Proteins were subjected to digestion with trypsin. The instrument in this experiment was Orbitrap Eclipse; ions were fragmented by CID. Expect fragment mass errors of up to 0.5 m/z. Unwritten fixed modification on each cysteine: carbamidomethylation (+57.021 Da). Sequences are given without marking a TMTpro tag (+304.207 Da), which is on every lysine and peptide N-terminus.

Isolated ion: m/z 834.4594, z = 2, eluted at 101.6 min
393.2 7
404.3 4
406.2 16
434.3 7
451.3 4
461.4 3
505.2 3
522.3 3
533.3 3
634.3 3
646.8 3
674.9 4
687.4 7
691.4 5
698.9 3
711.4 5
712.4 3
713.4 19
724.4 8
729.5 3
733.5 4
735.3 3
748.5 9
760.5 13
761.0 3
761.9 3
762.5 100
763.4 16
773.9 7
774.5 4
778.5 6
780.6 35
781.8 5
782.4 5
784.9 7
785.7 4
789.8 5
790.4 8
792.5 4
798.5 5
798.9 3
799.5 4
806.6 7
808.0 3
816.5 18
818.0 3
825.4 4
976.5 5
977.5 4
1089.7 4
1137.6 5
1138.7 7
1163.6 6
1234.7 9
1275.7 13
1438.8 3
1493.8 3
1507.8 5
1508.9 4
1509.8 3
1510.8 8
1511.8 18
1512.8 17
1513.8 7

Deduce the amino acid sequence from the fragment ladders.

Precursor (2+) at m/z 834.4594: neutral mass 1666.904 Da.

y ladder (C-terminus first), start = water + proton (19.018):
y? 393.2: +374.2 = a gap (residues unknown)
y? 763.4: +370.2 = a gap (residues unknown)
y? 1163.6: +400.2 = a gap (residues unknown)
y? 1234.7: +71.1 = A
Gap from the last y ion to MH+: 433.2 = E with the terminal +304.21

b series, N-terminal end first, starting from the mass of a proton (1.007):
b1 434.3: +433.3 = E with the terminal +304.21
b2 505.2: +70.9 = A
b3 691.4: +186.2 = W
b4 792.5: +101.1 = T
b6 976.5: +184.0 = a gap that fits A + L/I, or P + S (order open)
b7 1089.7: +113.2 = L/I
b? 1275.7: +186.0 = a gap that fits W, or A + D, or E + G, or S + V (order open)
b? 1493.8: +218.1 = a gap that fits A + F, or A + M(+15.99), or M + S (order open)
Delta mass, final b ion to full peptide (MH+ minus water): 156.1 = R

Between the cleavages of b 792.5 and y 763.4, by the precursor mass: 113.0 = L/I
Between the cleavages of b 976.5 and y 763.4, by the precursor mass: 71.0 = A

Result: EAWTLAL[gap 186.0][gap 218.1]R, incomplete where a mass is shown. L = Leu or Ile.

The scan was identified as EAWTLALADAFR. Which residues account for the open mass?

186.0 = AD (calculated 186.064)
218.1 = AF (calculated 218.106)
Total: 1666.900 Da calculated, 1666.904 Da from the precursor.

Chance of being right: 0.99
Interpreted peaks: 393.2 -> y3 | 406.2 -> a1 | 434.3 -> b1 | 505.2 -> b2 | 691.4 -> b3 | 763.4 -> y7 | 774.5 -> b4-18 | 792.5 -> b4 | 825.4 -> precursor-18^2 | 976.5 -> b6 | 1089.7 -> b7 | 1163.6 -> y10 | 1234.7 -> y11 | 1275.7 -> b9 | 1493.8 -> b11